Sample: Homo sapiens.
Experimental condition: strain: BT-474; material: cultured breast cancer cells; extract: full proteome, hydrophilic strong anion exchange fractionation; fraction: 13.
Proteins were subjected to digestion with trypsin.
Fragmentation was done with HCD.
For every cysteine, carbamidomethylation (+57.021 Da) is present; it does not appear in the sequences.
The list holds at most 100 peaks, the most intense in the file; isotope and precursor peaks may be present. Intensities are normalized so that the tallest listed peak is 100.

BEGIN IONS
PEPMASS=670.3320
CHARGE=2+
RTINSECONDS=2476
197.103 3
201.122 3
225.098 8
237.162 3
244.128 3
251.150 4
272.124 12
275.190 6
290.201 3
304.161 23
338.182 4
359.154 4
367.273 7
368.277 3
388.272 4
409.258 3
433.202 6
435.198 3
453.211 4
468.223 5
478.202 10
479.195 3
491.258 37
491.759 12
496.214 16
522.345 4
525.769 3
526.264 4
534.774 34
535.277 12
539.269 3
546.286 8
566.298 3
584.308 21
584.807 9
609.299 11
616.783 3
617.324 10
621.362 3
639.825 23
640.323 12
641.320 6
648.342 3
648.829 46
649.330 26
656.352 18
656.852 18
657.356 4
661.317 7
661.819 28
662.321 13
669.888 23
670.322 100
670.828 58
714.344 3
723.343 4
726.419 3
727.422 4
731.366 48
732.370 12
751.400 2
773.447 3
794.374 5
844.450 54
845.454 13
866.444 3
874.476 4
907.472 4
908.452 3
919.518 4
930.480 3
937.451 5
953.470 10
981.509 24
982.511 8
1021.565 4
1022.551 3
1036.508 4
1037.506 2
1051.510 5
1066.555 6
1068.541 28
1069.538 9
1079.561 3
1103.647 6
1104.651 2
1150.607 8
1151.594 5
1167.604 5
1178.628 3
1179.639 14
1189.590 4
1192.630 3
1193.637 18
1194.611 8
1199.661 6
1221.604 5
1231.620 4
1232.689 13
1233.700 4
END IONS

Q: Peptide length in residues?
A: Peptide length = 11 residues.

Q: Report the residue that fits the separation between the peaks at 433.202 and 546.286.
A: The separation is 113.084, consistent with leucine or isoleucine (L/I) at residue mass 113.084.

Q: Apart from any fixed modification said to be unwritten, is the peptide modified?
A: Yes, it has carbamylation on the N-terminus.

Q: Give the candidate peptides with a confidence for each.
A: (+43.01)-EVSHLNALEER [secure, 99%]

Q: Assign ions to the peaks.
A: {"197.103": "int SH-CO", "225.098": "int SH", "244.128": "a2", "251.150": "int HL", "272.124": "b2", "304.161": "y2", "338.182": "int SHL", "359.154": "b3", "433.202": "y3", "468.223": "a4", "478.202": "b4-H2O", "491.258": "y8++", "491.759": "y8++ isotope", "496.214": "b4", "525.769": "y9-H2O++", "526.264": "y9-NH3++", "534.774": "y9++", "535.277": "y9++ isotope", "546.286": "y4", "584.308": "y10++", "584.807": "y10++ isotope", "609.299": "b5", "617.324": "y5", "661.819": "p-NH3++", "662.321": "p-NH3++ isotope", "714.344": "y6-NH3", "723.343": "b6", "731.366": "y6", "732.370": "y6 isotope", "794.374": "b7", "844.450": "y7", "845.454": "y7 isotope", "981.509": "y8", "982.511": "y8 isotope", "1036.508": "b9", "1037.506": "b9 isotope", "1051.510": "y9-NH3", "1068.541": "y9", "1069.538": "y9 isotope", "1167.604": "y10"}

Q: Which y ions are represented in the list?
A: y2, y3, y4, y5, y6, y7, y8, y9 and y10.

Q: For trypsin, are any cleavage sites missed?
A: No.

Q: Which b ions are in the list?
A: b2, b3, b4, b5, b6, b7 and b9.